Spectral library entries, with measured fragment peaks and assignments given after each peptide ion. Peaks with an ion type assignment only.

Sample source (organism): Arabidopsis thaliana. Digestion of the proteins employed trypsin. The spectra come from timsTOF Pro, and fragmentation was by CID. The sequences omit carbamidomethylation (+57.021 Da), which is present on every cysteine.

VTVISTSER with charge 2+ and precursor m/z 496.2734
282.184	4	b3-H2O
300.188	3	b3
391.201	8	y3
475.223	4	y4-NH3
492.246	23	y4
500.312	6	b5
562.247	15	y5-NH3
579.280	85	y5
674.354	6	y6-H2O
692.367	80	y6
774.420	5	y7-NH3
791.438	100	y7
892.489	33	y8
Assignment confidence: near certain, 99%